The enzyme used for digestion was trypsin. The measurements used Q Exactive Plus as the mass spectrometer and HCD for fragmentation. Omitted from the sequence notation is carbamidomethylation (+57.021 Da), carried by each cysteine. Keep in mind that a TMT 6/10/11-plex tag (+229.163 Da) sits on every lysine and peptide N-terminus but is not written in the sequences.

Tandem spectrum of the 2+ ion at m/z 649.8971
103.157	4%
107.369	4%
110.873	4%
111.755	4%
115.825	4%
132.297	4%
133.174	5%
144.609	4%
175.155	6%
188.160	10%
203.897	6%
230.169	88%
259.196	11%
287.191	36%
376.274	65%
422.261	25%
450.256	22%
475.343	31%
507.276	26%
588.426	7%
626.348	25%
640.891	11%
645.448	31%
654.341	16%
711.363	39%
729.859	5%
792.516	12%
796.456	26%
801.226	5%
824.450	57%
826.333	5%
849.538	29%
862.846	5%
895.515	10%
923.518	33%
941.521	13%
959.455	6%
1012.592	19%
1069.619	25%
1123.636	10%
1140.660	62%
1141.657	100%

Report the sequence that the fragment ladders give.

The uncharged mass of the precursor at m/z 649.8971 (2+) is 1297.780 Da.

Stepping through the y ions from the C-terminus, beginning from water plus a proton (19.018):
y1 376.274: +357.256 = K(+229.16)
y2 475.343: +99.069 = V
y3 588.426: +113.083 = L/I
y4 645.448: +57.022 = G
y5 792.516: +147.068 = F
y6 849.538: +57.022 = G
y7 1012.592: +163.054 = Y
Delta (MH+ - last y): 286.19 = G with the terminal +229.16

From a start of one proton (1.007), the b ions read from the N-terminal end:
b1 287.191: +286.184 = G with the terminal +229.16
b2 450.256: +163.065 = Y
b3 507.276: +57.020 = G
b4 654.341: +147.065 = F
b5 711.363: +57.022 = G
b6 824.450: +113.087 = L/I
b7 923.518: +99.068 = V
MH+ less water exceeds the last b ion by 357.26, corresponding to K(+229.16)

The matched peptide reads GYGFGLVK and has a calculated mass of 1297.780 Da. The masses do not tell L from I, so that choice is not read from the ladders.

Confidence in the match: 99%
Peak annotations:
230.169,tag ion
259.196,a1+
287.191,b1+
376.274,y1+
422.261,a2+
450.256,b2+
475.343,y2+
507.276,b3+
588.426,y3+
626.348,a4+
640.891,precursor-H2O++
645.448,y4+
654.341,b4+
711.363,b5+
792.516,y5+
796.456,a6+
824.450,b6+
849.538,y6+
895.515,a7+
923.518,b7+
1012.592,y7+